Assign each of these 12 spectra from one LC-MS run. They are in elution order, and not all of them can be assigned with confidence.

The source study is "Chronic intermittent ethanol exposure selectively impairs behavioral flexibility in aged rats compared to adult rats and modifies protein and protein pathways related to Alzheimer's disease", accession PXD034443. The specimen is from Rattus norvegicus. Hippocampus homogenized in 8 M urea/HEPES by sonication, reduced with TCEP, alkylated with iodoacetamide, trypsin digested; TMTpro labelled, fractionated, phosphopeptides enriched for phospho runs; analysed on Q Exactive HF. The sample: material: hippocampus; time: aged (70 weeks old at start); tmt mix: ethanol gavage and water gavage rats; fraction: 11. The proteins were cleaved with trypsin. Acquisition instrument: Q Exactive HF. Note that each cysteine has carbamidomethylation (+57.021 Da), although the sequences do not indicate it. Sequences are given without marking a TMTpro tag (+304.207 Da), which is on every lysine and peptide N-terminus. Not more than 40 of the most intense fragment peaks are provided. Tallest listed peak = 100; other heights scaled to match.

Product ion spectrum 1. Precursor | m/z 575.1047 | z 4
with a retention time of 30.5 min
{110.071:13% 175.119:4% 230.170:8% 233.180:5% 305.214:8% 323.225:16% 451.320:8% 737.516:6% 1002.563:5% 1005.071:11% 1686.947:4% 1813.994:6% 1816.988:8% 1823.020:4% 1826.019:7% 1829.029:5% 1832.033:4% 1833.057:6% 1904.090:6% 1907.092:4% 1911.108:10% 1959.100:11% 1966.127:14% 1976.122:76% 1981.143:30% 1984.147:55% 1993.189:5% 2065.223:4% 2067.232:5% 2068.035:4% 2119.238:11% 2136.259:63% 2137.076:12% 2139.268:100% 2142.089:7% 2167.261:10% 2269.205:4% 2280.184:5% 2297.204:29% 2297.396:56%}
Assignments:
tag ion 305.214
y1 451.320
b1 737.516
parent 2297.396
Leading candidate: KQQEEYKK (0.90)
Mods: only the fixed ones; Formula: C79[13C]28H177N17[15N]8O28; Calculated monoisotopic mass: 2296.3897 Da; Matched intensity: 12%; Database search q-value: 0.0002

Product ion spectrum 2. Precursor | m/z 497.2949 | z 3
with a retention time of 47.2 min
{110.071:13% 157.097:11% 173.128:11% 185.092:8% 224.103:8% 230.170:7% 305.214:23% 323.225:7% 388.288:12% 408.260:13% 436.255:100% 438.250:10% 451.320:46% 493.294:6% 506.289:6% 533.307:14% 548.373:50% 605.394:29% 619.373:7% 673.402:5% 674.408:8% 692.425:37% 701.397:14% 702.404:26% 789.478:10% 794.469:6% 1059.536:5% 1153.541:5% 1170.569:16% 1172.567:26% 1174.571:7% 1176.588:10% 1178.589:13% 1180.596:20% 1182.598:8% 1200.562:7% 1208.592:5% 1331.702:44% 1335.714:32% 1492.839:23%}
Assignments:
internal PS-CO 157.097
internal PS 185.092
tag ion 305.214
a1 408.260
b1 436.255
y1 451.320
b2 533.307
y2 548.373
y3 605.394
a4 673.402
y4 692.425
b4 701.397
y5 789.478
Leading candidate: MPPAPSGPK (0.99)
Mods: only the fixed ones; Formula: C55[13C]14H114N12[15N]4O17S; Calculated monoisotopic mass: 1488.8620 Da; Matched intensity: 51%; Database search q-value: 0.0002; From protein: Protein piccolo (Pclo, Q9JKS6)

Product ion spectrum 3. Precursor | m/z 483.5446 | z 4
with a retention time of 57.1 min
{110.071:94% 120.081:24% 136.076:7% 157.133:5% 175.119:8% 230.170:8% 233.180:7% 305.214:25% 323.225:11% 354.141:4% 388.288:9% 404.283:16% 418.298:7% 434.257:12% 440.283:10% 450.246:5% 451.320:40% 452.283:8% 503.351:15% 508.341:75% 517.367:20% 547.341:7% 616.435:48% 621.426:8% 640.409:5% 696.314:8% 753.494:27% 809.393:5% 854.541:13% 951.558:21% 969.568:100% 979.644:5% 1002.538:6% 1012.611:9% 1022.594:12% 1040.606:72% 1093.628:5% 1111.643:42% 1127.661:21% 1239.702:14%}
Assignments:
immonium H 110.071
tag ion 305.214
internal HTD 354.141
b1 404.283
y1 451.320
y2 508.341
b2 517.367
b3 616.435
y3 621.426
b4 753.494
b5 854.541
b6-H2O 951.558
b6 969.568
a7 1012.611
b7-H2O 1022.594
b7 1040.606
b8-H2O 1093.628
b8 1111.643
b9 1239.702
Leading candidate: VLVHTDAAQALGK (0.99)
Mods: only the fixed ones; Formula: C74[13C]14H149N19[15N]4O24; Calculated monoisotopic mass: 1930.1497 Da; Matched intensity: 77%; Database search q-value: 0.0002; From protein: Selenocysteine lyase (Scly, Q68FT9)

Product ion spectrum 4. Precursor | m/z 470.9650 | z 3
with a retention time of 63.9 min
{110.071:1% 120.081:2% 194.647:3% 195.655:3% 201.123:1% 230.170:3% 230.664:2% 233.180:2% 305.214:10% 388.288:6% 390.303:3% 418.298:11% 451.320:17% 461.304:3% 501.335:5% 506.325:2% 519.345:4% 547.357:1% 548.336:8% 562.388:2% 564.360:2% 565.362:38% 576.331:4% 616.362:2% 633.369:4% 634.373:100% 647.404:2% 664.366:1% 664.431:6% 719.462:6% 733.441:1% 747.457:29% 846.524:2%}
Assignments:
tag ion 305.214
a1 390.303
b1 418.298
y1 451.320
b2-H2O 501.335
b2 519.345
y2-NH3 548.336
y2 565.362
b3-H2O 616.362
b3 634.373
y3-NH3 647.404
y3 664.431
a4 719.462
b4 747.457
b5 846.524
Leading candidate: ITDIVNK (0.99)
Mods: only the fixed ones; Formula: C51[13C]14H113N11[15N]4O18; Calculated monoisotopic mass: 1409.8739 Da; Matched intensity: 86%; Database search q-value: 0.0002

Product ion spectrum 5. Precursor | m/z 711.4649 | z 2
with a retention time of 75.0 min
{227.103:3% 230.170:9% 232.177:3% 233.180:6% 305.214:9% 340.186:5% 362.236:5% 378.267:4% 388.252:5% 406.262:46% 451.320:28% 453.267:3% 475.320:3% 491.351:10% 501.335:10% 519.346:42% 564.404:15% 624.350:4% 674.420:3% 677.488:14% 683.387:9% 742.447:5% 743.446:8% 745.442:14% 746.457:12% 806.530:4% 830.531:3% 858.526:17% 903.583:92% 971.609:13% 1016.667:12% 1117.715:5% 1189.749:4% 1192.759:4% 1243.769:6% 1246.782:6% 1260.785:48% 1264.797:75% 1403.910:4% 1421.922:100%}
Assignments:
internal PE 227.103
tag ion 305.214
internal IPE 340.186
a1 378.267
b1 406.262
y1 451.320
a2 491.351
b2-H2O 501.335
b2 519.346
y2 564.404
y3 677.488
b4 745.442
y4 806.530
a5 830.531
b5 858.526
y5 903.583
b6 971.609
y6 1016.667
parent 1421.922
Leading candidate: TIPELLK (0.80); alternatively TLPELLK (0.15)
These differ only by I and L, which have the same mass.

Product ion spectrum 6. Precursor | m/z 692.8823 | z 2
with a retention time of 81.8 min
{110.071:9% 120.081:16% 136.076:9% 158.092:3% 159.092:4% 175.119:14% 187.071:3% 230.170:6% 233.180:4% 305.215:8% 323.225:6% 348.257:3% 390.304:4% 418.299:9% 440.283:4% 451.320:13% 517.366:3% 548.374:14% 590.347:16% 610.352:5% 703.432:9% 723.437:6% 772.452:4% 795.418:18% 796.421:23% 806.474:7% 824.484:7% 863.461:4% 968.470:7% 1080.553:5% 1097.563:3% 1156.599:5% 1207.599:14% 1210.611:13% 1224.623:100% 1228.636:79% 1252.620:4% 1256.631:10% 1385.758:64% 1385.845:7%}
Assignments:
immonium F 120.081
y1-NH3 158.092
y1 175.119
tag ion 305.215
a1 390.304
b1 418.299
b3 590.347
b4 703.432
y6 795.418
b5 863.461
b7 1097.563
Leading candidate: LGDICFSLR (0.99)
Mods: only the fixed ones; Formula: C55[13C]7H102N14[15N]2O17S; Calculated monoisotopic mass: 1383.7505 Da; Matched intensity: 19%; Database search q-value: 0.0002

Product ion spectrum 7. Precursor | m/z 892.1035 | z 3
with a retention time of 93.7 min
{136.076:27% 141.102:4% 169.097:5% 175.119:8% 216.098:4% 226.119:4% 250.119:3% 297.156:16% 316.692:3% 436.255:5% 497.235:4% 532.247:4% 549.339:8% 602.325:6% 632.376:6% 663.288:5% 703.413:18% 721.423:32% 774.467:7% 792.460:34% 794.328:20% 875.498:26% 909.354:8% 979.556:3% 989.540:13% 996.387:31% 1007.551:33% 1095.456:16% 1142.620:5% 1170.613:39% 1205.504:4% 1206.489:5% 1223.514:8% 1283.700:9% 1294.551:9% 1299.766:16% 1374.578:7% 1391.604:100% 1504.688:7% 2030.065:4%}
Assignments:
immonium Y 136.076
internal PA-CO 141.102
internal PA 169.097
y1 175.119
internal TN 216.098
internal PAQ 297.156
b1 436.255
y4 532.247
b2 549.339
b3-H2O 632.376
y5 663.288
b4-H2O 703.413
b4 721.423
b5 792.460
y6 794.328
b6-H2O 875.498
y7 909.354
a7 979.556
b7-H2O 989.540
y8 996.387
b7 1007.551
y9 1095.456
a8 1142.620
b8 1170.613
y10-H2O 1205.504
y10-NH3 1206.489
y10 1223.514
b9 1283.700
y11 1294.551
y12-NH3 1374.578
y12 1391.604
y13 1504.688
Leading candidate: MLTAATNYLPAQVSDMMNQDR (0.99)
Mods: only the fixed ones; Formula: C106[13C]7H185N29[15N]2O37S3; Calculated monoisotopic mass: 2673.2885 Da; Matched intensity: 91%; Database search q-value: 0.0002; From protein: WD repeat domain, phosphoinositide interacting 1 (Wipi1, A0A8L2Q1U4)

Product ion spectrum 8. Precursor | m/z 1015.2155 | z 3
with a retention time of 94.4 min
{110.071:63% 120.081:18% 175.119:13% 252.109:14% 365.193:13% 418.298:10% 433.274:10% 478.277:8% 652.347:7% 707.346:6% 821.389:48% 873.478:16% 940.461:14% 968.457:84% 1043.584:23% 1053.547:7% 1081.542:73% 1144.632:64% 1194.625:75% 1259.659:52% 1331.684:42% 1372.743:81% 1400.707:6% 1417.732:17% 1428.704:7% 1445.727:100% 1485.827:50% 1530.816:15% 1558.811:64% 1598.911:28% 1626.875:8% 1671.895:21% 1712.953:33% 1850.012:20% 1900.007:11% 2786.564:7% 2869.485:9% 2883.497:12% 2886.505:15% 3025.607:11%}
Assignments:
immonium H 110.071
immonium F 120.081
y1 175.119
internal HN 252.109
internal LHN 365.193
b1 433.274
internal LLHN 478.277
b3 707.346
b4 821.389
y7 873.478
a5 940.461
b5 968.457
y9 1043.584
a6 1053.547
b6 1081.542
y10 1144.632
b7 1194.625
y11 1259.659
b8 1331.684
y12 1372.743
a9 1417.732
b9-NH3 1428.704
b9 1445.727
y13 1485.827
a10 1530.816
b10 1558.811
y14 1598.911
b11 1671.895
y15 1712.953
y16 1850.012
b13 1900.007
Leading candidate: QCNNFLLHNLILDTGITQQLVER (0.99)
Mods: only the fixed ones; Formula: C127[13C]7H220N36[15N]2O40S; Calculated monoisotopic mass: 3042.6245 Da; Matched intensity: 93%; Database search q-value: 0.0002; From protein: Voltage-dependent calcium channel subunit alpha-2/delta-2 (Cacna2d2, Q8CFG6)

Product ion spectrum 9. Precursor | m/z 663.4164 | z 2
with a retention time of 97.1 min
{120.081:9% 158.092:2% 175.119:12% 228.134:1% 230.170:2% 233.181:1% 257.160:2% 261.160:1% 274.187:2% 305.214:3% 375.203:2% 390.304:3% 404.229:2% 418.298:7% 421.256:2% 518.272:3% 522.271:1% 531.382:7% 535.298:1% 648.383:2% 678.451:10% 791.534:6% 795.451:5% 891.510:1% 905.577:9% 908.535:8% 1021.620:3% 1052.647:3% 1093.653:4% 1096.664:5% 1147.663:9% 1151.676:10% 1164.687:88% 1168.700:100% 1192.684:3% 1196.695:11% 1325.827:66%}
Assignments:
immonium F 120.081
y1-NH3 158.092
y1 175.119
y2-NH3 257.160
y2 274.187
tag ion 305.214
internal FLN 375.203
a1 390.304
y3-NH3 404.229
b1 418.298
y3 421.256
y4-NH3 518.272
internal FLNF 522.271
b2 531.382
y4 535.298
y5 648.383
b3 678.451
b4 791.534
y6 795.451
y7-NH3 891.510
b5 905.577
y7 908.535
b6 1052.647
parent 1325.827
Leading candidate: LIFLNFVR (0.99)
Mods: only the fixed ones; Formula: C59[13C]7H105N13[15N]2O13; Calculated monoisotopic mass: 1324.8192 Da; Matched intensity: 41%; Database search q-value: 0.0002

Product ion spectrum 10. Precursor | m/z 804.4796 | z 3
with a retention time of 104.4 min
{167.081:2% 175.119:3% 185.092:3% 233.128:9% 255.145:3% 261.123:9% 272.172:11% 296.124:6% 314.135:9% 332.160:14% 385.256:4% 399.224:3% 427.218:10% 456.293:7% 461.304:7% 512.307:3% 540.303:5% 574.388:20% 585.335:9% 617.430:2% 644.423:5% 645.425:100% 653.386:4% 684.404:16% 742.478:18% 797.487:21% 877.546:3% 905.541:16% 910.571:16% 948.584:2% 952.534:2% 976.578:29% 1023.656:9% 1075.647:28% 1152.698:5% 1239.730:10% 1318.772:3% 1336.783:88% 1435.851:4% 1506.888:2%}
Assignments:
internal PS-H2O 167.081
y1 175.119
internal PS 185.092
internal PY-CO 233.128
y2-NH3 255.145
internal PY 261.123
y2 272.172
internal PSE-H2O 296.124
internal PSE 314.135
internal APY 332.160
y3 385.256
internal PSEL 427.218
y4 456.293
b2 461.304
internal PSELL 540.303
b3 574.388
y5 585.335
a4 617.430
b4 645.425
internal PSELLL 653.386
y6 684.404
b5 742.478
y7 797.487
a6 877.546
b6 905.541
y8 910.571
a7 948.584
b7 976.578
y9 1023.656
b8 1075.647
y10 1152.698
y11 1239.730
y12-H2O 1318.772
y12 1336.783
y13 1435.851
y14 1506.888
Leading candidate: GVLAPYAVPSELLLVEAIPR (0.99)
Mods: only the fixed ones; Formula: C107[13C]7H188N24[15N]2O30; Calculated monoisotopic mass: 2410.4160 Da; Matched intensity: 98%; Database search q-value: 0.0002; From protein: Acyl-CoA synthetase family member 3 (Acsf3, D3ZUX7)

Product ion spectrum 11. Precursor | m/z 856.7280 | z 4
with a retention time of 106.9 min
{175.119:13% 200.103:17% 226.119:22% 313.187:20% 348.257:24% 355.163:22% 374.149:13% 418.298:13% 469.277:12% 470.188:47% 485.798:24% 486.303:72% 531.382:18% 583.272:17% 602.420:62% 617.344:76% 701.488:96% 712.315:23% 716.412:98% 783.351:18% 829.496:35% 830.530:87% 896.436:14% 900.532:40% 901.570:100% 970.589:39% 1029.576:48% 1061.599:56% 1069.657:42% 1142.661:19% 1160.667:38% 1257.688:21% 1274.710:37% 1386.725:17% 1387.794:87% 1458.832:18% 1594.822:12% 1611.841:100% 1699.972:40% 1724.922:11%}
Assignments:
y1 175.119
internal AQ 200.103
internal PQ 226.119
internal IAQ 313.187
internal PQE 355.163
internal CVN 374.149
b1 418.298
y4-NH3 469.277
internal PQED 470.188
y4 486.303
b2 531.382
internal PQEDL 583.272
b3 602.420
y5 617.344
b4 701.488
internal PQEDLE 712.315
y6 716.412
y7 829.496
b5 830.530
y8 900.532
b6 901.570
y9 1029.576
b7 1061.599
y10 1142.661
b8 1160.667
y11 1257.688
b9 1274.710
y12 1386.725
b10 1387.794
b11 1458.832
y14-NH3 1594.822
y14 1611.841
b13 1699.972
y15 1724.922
Leading candidate: LLAVEACVNIAQLLPQEDLEALVMPTLR (0.99)
Mods: only the fixed ones; Formula: C146[13C]7H260N36[15N]2O45S2; Calculated monoisotopic mass: 3422.8842 Da; Matched intensity: 90%; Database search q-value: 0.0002; From protein: Protein phosphatase 2 scaffold subunit A alpha (Ppp2r1a, A0ABK0M661)

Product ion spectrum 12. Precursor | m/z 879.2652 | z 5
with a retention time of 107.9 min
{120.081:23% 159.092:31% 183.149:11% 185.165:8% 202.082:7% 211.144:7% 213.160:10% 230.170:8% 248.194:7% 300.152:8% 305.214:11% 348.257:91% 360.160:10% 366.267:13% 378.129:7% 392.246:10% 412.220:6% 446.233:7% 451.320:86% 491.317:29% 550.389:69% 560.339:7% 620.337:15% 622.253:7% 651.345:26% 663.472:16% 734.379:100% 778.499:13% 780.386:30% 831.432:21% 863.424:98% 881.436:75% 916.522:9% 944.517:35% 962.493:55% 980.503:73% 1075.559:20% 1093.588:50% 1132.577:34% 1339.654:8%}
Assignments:
immonium F 120.081
internal VL-CO 185.165
internal NS 202.082
internal VL 213.160
tag ion 305.214
internal LMD 360.160
internal DFD 378.129
b1 392.246
y1 451.320
b2 491.317
y2 550.389
b3 651.345
y3 663.472
y4 778.499
b4 780.386
b5-H2O 863.424
b5 881.436
b6-H2O 962.493
b6 980.503
b7 1093.588
b9 1339.654
Leading candidate: SVCETVLMDFDALVQAQTGLGTAAVIVMNSSTDIVK (0.90)
Mods: only the fixed ones; Formula: C178[13C]14H321N43[15N]4O62S3; Calculated monoisotopic mass: 4391.2923 Da; Matched intensity: 62%; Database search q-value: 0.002; From protein: NADH dehydrogenase [ubiquinone] flavoprotein 1, mitochondrial (Ndufv1, A0A8I6ALF5)